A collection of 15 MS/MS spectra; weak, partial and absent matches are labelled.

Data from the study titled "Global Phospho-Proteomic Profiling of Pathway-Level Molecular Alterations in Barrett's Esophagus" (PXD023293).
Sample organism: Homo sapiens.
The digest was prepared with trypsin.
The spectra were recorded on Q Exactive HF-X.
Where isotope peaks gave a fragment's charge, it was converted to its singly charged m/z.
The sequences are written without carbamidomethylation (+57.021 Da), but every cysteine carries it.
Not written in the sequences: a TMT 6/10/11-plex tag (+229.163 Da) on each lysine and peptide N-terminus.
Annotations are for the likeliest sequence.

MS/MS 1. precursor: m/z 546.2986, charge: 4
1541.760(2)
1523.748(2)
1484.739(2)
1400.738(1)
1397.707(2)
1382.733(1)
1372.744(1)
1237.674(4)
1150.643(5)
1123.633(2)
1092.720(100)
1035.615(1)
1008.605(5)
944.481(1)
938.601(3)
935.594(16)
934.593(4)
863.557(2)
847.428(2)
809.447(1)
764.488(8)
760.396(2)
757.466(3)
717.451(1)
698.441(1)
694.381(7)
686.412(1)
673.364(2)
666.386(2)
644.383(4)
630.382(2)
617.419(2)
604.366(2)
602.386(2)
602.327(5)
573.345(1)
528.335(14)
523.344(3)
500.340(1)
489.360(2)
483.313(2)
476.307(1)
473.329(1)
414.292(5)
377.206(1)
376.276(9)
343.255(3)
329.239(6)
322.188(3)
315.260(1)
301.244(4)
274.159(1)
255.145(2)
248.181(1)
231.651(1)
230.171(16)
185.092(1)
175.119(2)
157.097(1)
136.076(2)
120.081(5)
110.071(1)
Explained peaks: y1 at 175.119 | y2 at 322.188 | y6 at 1008.605 | y7 at 1123.633 | y8 at 1237.674 | y9 at 1397.707 | y10 at 1484.739 | y11 at 1541.760 | b1 at 343.255 | b2 at 414.292 | b3 at 528.335 | b5 at 698.441 | y11-H2O at 1523.748 | a1 at 315.260 | a3 at 500.340 | imm(F) at 120.081 | tag ion at 230.171
Putative peptide: IANLGSCNDSKLEFR
Match confidence: high, 99%
Could also be: n/a
Modified residues: only the fixed ones; Molecular formula: C88[13C]8H158N24[15N]2O29S

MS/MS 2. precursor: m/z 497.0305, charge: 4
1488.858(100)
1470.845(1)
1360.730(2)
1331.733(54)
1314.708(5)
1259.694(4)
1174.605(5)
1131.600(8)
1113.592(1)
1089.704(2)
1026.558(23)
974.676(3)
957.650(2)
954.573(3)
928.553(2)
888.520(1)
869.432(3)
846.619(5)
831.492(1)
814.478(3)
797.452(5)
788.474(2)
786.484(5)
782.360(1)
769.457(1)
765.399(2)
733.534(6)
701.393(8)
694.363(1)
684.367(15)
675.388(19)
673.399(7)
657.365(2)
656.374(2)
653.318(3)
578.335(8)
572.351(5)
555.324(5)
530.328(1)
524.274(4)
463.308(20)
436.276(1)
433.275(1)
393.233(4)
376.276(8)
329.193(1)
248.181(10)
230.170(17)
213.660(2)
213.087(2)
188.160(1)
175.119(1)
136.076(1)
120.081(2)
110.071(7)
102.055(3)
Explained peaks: y1 at 376.276 | y2 at 733.534 | y3 at 846.619 | y4 at 974.676 | y5 at 1089.704 | b1 at 393.233 | b2 at 524.274 | b3 at 653.318 | b4 at 782.360 | y4-NH3 at 957.650 | imm(E) at 102.055 | imm(Y) at 136.076 | tag ion at 230.170
Putative peptide: YMEENDQLKK
Match confidence: fairly high, 90%
Could also be: n/a
Modified residues: only the fixed ones; Molecular formula: C79[13C]12H148N17[15N]3O26S

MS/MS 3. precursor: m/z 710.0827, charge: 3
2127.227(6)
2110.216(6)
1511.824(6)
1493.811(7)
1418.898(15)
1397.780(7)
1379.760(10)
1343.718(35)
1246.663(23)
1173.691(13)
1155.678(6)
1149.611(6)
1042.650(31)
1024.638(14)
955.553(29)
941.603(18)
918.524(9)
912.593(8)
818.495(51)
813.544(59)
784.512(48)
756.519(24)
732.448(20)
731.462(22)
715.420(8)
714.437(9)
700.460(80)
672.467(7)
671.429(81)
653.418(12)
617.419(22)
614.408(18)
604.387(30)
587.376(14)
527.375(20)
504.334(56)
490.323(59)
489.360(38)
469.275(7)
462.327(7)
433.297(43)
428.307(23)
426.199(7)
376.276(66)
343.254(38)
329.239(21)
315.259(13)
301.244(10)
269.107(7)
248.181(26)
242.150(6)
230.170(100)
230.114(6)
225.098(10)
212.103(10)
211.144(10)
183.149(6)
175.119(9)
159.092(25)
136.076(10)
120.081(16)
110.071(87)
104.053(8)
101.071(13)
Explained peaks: y1 at 376.276 | y2 at 433.297 | y3 at 504.334 | y4 at 617.419 | y5 at 731.462 | y6 at 818.495 | y7 at 955.553 | b1 at 343.254 | b2 at 490.323 | b3 at 587.376 | b4 at 700.460 | b5 at 813.544 | b6 at 941.603 | b7 at 1042.650 | b8 at 1173.691 | b10 at 1397.780 | b11 at 1511.824 | y5-NH3 at 714.437 | y7-H2O++ at 469.275 | b7-H2O at 1024.638 | b8-H2O at 1155.678 | b10-H2O at 1379.760 | b11-H2O at 1493.811 | a1 at 315.259 | a2 at 462.327 | a4 at 672.467 | internal PL-CO at 183.149 | internal PL at 211.144 | internal QT-H2O at 212.103 | internal HS at 225.098 | internal QT at 230.114 | internal IQ at 242.150 | internal MH at 269.107 | imm(Q) at 101.071 | imm(M) at 104.053 | imm(H) at 110.071 | imm(F) at 120.081 | tag ion at 230.170
Putative peptide: LFPLIQTMHSNLAGK
Match confidence: high, 99%
Could also be: n/a
Modified residues: only the fixed ones; Molecular formula: C92[13C]8H164N22[15N]2O24S

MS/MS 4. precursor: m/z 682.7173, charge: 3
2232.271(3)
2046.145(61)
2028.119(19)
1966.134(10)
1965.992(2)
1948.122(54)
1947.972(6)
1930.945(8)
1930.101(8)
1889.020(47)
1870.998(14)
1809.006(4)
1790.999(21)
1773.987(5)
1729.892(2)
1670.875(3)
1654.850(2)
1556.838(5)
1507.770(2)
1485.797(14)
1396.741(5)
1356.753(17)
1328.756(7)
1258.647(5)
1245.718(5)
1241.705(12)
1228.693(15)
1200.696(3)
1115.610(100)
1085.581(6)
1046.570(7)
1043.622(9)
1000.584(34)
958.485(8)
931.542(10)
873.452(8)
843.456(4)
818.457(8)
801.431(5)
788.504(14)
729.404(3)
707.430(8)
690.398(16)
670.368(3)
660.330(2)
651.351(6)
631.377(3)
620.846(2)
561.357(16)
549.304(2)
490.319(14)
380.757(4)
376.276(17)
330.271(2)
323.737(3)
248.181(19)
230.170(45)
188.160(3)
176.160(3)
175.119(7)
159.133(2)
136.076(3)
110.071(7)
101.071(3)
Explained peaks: y1 at 376.276 | y2 at 490.319 | y3 at 561.357 | y4 at 690.398 | y5 at 818.457 | y6 at 931.542 | y7 at 1046.570 | y9 at 1258.647 | b3 at 788.504 | b5 at 1000.584 | b6 at 1115.610 | b7 at 1228.693 | b8 at 1356.753 | b9 at 1485.797 | b10 at 1556.838 | b11 at 1670.875 | y5-NH3 at 801.431 | b6-H2O++ at 549.304 | b8-NH3++ at 670.368 | a7 at 1200.696 | a8 at 1328.756 | p at 2046.145 | imm(Q) at 101.071 | tag ion at 230.170
Putative peptide: SKNPDDLQEANK
Match confidence: high, 99%
Could also be: n/a
Modified residues: only the fixed ones; Molecular formula: C79[13C]12H151N20[15N]3O29

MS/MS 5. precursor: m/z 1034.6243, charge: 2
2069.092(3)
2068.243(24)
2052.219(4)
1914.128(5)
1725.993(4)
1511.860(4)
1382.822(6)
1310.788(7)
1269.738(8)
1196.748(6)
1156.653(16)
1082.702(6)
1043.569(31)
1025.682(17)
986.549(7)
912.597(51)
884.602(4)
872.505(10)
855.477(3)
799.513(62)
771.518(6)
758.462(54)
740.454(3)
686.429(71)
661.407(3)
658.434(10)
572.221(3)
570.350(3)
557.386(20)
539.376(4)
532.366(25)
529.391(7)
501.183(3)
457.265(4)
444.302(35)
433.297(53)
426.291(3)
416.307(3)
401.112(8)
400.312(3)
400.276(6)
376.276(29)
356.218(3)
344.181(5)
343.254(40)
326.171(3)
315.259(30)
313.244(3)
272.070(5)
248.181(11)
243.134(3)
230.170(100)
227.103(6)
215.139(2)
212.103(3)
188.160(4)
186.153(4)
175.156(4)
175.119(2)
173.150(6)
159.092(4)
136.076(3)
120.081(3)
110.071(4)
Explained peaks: y1 at 376.276 | y2 at 433.297 | y3 at 532.366 | y4 at 661.407 | y5 at 758.462 | y6 at 872.505 | y7 at 986.549 | y8 at 1043.569 | y9 at 1156.653 | y10 at 1269.738 | y11 at 1382.822 | y12 at 1511.860 | y14 at 1725.993 | b1 at 343.254 | b2 at 444.302 | b3 at 557.386 | b4 at 686.429 | b5 at 799.513 | b6 at 912.597 | b7 at 1025.682 | b8 at 1082.702 | b9 at 1196.748 | b10 at 1310.788 | y5-H2O at 740.454 | y6-NH3 at 855.477 | b2-H2O at 426.291 | b3-H2O at 539.376 | a1 at 315.259 | a2 at 416.307 | a3 at 529.391 | a4 at 658.434 | a5 at 771.518 | a6 at 884.602 | p at 2068.243 | internal NP at 212.103 | internal TL at 215.139 | internal PE at 227.103 | internal LE at 243.134 | internal PEV at 326.171 | internal TLE at 344.181 | internal LEL at 356.218 | internal TLEL at 457.265 | tag ion at 230.170
Putative peptide: ITLELLIGNNPEVGK
Match confidence: high, 99%
Could also be: n/a
Modified residues: only the fixed ones; Molecular formula: C88[13C]8H164N20[15N]2O27

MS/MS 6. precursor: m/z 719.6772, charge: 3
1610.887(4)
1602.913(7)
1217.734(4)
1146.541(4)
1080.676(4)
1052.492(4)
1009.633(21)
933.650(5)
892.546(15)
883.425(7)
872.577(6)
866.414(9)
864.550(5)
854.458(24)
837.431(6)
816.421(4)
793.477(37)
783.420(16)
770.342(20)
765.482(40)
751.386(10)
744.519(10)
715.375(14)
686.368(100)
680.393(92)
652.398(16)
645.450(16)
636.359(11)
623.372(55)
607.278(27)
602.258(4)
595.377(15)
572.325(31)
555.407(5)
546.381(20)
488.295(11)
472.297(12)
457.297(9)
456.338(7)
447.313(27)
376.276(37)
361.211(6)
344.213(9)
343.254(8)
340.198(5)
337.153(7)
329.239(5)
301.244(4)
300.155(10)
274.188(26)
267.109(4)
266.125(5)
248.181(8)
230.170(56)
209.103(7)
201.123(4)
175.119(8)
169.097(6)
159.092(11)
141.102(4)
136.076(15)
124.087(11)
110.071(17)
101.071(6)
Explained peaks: y1 at 175.119 | y2 at 274.188 | y6 at 715.375 | y7 at 816.421 | y11 at 1146.541 | b1 at 361.211 | b3 at 607.278 | b4 at 770.342 | b5 at 883.425 | imm(Q) at 101.071 | imm(Y) at 136.076 | tag ion at 230.170
Putative peptide: MMDYLQGSGETPQTDVR
Match confidence: fairly high, 90%
Could also be: n/a
Modified residues: only the fixed ones; Molecular formula: C87[13C]4H146N23[15N]O32S2

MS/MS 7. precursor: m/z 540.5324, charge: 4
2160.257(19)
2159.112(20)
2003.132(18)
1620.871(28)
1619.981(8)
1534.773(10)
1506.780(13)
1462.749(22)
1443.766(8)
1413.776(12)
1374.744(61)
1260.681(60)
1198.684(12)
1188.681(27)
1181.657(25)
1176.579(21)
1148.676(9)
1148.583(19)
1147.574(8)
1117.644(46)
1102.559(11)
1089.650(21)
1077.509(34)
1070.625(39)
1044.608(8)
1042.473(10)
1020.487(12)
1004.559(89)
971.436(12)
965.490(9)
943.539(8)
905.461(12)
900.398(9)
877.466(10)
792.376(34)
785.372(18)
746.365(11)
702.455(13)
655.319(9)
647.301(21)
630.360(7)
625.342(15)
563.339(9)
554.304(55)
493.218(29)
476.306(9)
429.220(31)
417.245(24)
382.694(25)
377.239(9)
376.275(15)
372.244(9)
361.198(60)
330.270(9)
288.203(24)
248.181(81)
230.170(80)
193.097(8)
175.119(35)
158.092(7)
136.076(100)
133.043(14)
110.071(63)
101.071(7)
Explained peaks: y1 at 175.119 | y2 at 288.203 | y3 at 417.245 | y4 at 554.304 | y5 at 625.342 | y6 at 785.372 | y7 at 900.398 | y8 at 971.436 | y9 at 1042.473 | b2 at 372.244 | b4 at 647.301 | b5 at 1004.559 | b6 at 1117.644 | b7 at 1188.681 | b8++ at 630.360 | b9 at 1374.744 | b10 at 1534.773 | y1-NH3 at 158.092 | a6 at 1089.650 | a10 at 1506.780 | p at 2159.112 | imm(H) at 110.071 | imm(C(cam)) at 133.043 | tag ion at 230.170
Putative peptide: AACDKLAADCAHELR
Match confidence: high, 99%
Could also be: n/a
Modified residues: only the fixed ones; Molecular formula: C84[13C]8H153N25[15N]2O28S2

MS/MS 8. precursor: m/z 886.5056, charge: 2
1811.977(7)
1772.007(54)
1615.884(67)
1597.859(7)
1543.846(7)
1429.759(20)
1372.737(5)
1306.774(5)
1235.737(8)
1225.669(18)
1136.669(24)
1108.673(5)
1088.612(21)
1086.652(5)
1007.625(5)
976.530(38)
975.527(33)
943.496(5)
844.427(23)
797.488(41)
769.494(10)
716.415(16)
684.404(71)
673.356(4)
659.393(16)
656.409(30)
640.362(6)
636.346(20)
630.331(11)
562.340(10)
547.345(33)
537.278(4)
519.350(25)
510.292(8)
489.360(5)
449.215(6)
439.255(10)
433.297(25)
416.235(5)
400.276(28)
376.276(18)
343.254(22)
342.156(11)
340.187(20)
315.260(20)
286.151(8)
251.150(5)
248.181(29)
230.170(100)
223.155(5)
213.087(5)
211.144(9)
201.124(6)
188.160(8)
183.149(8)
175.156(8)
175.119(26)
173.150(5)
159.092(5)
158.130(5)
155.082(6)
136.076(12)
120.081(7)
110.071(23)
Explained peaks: y1 at 175.119 | y4 at 537.278 | y5 at 636.346 | y8 at 975.527 | y9 at 1088.612 | y10 at 1225.669 | y11 at 1372.737 | y12 at 1429.759 | b1 at 343.254 | b2 at 400.276 | b3 at 547.345 | b4 at 684.404 | b5 at 797.488 | b7 at 1007.625 | b8 at 1136.669 | b9 at 1235.737 | b10 at 1306.774 | y2-NH3 at 286.151 | y3-NH3 at 449.215 | a1 at 315.260 | a3 at 519.350 | a4 at 656.409 | a5 at 769.494 | a8 at 1108.673 | p at 1772.007 | internal LP-CO at 183.149 | internal LP at 211.144 | internal HL-CO at 223.155 | internal HL at 251.150 | internal PLE at 340.187 | internal GFH at 342.156 | internal PLEV at 439.255 | internal PLEVA at 510.292 | internal PLEVAY at 673.356 | imm(H) at 110.071 | imm(F) at 120.081 | imm(Y) at 136.076 | tag ion at 230.170 | y8 M+1 at 976.530
Putative peptide: LGFHLPLEVAYQR
Match confidence: high, 99%
Could also be: n/a
Modified residues: only the fixed ones; Molecular formula: C81[13C]4H131N20[15N]O20

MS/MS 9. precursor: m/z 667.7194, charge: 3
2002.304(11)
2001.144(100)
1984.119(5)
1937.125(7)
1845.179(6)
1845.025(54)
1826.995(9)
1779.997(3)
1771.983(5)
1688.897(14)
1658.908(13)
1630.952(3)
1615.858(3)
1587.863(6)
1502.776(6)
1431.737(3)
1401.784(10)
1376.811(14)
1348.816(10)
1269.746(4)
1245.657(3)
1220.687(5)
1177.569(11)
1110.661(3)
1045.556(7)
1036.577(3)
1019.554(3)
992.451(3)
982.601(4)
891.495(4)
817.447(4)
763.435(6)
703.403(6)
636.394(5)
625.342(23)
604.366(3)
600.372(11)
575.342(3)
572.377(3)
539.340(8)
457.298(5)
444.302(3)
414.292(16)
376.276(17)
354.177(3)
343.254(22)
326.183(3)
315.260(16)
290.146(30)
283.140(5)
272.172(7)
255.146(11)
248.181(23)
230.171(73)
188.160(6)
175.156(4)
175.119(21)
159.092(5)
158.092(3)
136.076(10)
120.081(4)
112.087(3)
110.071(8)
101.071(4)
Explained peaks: y1 at 175.119 | y6 at 600.372 | y15 at 1587.863 | y16 at 1658.908 | b1 at 343.254 | b2 at 414.292 | b11 at 1401.784 | b16 at 1826.995 | y1-NH3 at 158.092 | a1 at 315.260 | p at 2001.144 | imm(Q) at 101.071 | imm(R-NH3) at 112.087 | tag ion at 230.171
Putative peptide: IAEGVNSLLQM(ox)AGLLAR
Match confidence: low, 40%
Could also be: LFDYRGRLSPVPVPR (very low, 20%); none of these (low, 40%)
The evidence is split between these peptides.

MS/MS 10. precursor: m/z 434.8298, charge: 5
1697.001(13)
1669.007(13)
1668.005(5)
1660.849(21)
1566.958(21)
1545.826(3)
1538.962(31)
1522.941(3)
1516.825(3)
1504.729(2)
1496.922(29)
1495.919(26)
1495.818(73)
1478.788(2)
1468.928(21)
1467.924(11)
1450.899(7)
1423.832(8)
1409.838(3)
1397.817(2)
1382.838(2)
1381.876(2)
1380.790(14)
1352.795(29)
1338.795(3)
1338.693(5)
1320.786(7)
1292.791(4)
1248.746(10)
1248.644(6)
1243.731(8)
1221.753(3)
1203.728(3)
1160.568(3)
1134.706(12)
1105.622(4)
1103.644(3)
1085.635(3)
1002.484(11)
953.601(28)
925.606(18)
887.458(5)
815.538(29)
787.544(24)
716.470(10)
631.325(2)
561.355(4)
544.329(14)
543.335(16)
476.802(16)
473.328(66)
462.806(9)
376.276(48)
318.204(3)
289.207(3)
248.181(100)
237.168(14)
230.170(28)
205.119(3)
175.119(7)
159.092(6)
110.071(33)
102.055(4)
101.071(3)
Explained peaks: y1 at 175.119 | y3++ at 205.119 | b5 at 887.458 | b6 at 1002.484 | b8 at 1545.826 | b9 at 1660.849 | imm(E) at 102.055 | imm(H) at 110.071 | imm(W) at 159.092 | tag ion at 230.170
Putative peptide: AREWDDWKDTHPR
Match confidence: fairly high, 90%
Could also be: n/a
Modified residues: only the fixed ones; Molecular formula: C91[13C]8H146N26[15N]2O27

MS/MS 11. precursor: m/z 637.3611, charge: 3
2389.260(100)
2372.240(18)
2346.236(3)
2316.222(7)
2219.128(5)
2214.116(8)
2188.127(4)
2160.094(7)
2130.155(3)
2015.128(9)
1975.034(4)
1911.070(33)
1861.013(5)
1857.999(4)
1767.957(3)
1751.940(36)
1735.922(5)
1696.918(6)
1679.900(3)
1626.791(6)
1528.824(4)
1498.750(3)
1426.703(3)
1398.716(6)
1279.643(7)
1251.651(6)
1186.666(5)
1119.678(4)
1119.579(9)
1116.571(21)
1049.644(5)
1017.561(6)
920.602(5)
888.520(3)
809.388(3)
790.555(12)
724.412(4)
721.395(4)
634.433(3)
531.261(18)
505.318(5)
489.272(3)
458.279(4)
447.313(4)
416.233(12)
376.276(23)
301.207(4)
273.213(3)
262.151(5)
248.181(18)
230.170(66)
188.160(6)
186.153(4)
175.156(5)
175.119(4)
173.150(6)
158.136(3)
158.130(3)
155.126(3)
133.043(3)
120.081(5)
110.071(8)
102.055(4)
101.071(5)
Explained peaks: y1 at 175.119 | y7 at 724.412 | b3 at 489.272 | b8 at 1186.666 | imm(Q) at 101.071 | imm(E) at 102.055 | tag ion at 230.170
Putative peptide: GMAGPEGKPGLQGPR
Match confidence: low, 60%
Could also be: none of these (low, 40%)

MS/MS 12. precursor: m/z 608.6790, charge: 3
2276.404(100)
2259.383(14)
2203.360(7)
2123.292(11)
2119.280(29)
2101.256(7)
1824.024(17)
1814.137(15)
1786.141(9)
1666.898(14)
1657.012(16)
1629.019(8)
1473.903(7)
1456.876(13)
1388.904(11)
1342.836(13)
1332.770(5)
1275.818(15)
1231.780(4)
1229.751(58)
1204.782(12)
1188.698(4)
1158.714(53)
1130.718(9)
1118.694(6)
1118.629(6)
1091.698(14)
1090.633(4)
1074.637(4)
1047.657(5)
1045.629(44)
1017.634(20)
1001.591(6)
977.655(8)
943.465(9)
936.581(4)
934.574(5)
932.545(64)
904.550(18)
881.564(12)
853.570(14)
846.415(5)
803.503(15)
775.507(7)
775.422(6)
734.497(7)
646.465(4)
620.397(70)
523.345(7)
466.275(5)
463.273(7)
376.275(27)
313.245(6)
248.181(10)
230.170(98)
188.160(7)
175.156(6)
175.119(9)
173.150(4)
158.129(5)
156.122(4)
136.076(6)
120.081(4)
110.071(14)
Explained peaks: y1 at 175.119 | y8 at 846.415 | y9 at 943.465 | b2 at 734.497 | b3 at 881.564 | b8 at 1332.770 | a3 at 853.570 | p at 1824.024 | imm(F) at 120.081 | tag ion at 230.170
Putative peptide: FKFPPAEGVSMR
Match confidence: fairly high, 90%
Could also be: n/a
Modified residues: only the fixed ones; Molecular formula: C79[13C]8H136N18[15N]2O20S

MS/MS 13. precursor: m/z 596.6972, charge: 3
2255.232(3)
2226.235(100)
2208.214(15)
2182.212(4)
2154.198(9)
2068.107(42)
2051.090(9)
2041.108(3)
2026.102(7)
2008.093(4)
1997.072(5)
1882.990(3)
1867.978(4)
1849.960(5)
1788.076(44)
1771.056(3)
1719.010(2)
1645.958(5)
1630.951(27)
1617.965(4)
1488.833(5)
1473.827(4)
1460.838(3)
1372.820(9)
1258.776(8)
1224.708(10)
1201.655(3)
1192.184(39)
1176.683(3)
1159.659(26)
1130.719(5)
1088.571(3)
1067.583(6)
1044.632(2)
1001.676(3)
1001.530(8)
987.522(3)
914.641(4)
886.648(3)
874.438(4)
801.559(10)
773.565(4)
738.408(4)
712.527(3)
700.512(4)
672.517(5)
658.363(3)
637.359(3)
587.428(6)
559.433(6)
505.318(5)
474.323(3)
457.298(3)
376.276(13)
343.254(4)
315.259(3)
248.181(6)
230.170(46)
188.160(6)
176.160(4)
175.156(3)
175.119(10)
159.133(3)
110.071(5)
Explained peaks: y1 at 175.119 | y5 at 658.363 | y7 at 874.438 | y8 at 987.522 | y9 at 1088.571 | y10 at 1201.655 | b1 at 587.428 | b2 at 700.512 | b3 at 801.559 | b4 at 914.641 | b5 at 1001.676 | b6 at 1130.719 | b7 at 1258.776 | b8 at 1372.820 | a1 at 559.433 | a2 at 672.517 | a3 at 773.565 | a4 at 886.648 | p at 1788.076 | tag ion at 230.170
Putative peptide: KLTISEQNIQR
Match confidence: fairly high, 90%
Could also be: n/a
Modified residues: only the fixed ones; Molecular formula: C72[13C]8H140N20[15N]2O23

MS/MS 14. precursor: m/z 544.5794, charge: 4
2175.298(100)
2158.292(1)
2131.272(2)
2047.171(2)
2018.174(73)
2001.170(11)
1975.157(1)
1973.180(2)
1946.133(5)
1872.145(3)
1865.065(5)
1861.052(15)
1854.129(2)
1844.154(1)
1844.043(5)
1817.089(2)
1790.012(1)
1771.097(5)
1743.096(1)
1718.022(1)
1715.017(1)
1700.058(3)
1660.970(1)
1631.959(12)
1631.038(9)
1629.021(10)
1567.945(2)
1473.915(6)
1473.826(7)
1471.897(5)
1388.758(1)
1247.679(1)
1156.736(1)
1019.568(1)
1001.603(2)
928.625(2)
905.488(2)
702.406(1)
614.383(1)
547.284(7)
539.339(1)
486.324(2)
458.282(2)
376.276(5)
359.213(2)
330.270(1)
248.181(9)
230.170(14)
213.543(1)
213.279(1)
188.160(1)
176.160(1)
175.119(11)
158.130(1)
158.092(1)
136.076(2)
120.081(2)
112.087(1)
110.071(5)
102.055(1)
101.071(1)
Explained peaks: y1 at 175.119 | y5 at 547.284 | y7 at 1019.568 | y9 at 1247.679 | y11 at 1718.022 | y12 at 1817.089 | b1 at 359.213 | b2 at 458.282 | b4 at 928.625 | b6 at 1156.736 | b8 at 1629.021 | b9 at 1700.058 | b10 at 1771.097 | b11 at 1872.145 | b12 at 2001.170 | y1-NH3 at 158.092 | b11-H2O at 1854.129 | a10 at 1743.096 | a11 at 1844.154 | a12 at 1973.180 | p at 2175.298 | imm(E) at 102.055 | imm(R-NH3) at 112.087 | tag ion at 230.170
Putative peptide: EVLKVEKDAATER
Match confidence: high, 99%
Could also be: n/a
Modified residues: only the fixed ones; Molecular formula: C87[13C]12H170N21[15N]3O29

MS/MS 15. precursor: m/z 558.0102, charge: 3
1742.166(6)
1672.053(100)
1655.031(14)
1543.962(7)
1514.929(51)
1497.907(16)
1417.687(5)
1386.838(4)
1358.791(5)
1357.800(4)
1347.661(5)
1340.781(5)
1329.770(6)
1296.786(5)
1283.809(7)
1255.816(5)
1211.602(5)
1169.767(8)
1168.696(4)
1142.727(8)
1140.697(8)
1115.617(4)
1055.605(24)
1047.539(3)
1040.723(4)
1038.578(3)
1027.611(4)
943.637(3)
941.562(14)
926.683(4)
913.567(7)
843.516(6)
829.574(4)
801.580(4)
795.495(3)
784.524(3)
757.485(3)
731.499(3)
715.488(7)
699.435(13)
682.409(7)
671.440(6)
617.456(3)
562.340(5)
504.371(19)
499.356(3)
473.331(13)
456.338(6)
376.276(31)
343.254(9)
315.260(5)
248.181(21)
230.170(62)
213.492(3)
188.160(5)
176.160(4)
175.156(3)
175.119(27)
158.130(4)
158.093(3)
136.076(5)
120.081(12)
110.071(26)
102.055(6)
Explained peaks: y1 at 175.119 | y9 at 1329.770 | b1 at 343.254 | b2 at 456.338 | b4 at 926.683 | b5 at 1040.723 | b6 at 1169.767 | b7 at 1283.809 | b9 at 1497.907 | y1-NH3 at 158.093 | a1 at 315.260 | a7 at 1255.816 | imm(E) at 102.055 | tag ion at 230.170
Putative peptide: LILKNENVDR
Match confidence: fairly high, 90%
Could also be: n/a
Modified residues: only the fixed ones; Molecular formula: C68[13C]8H132N18[15N]2O21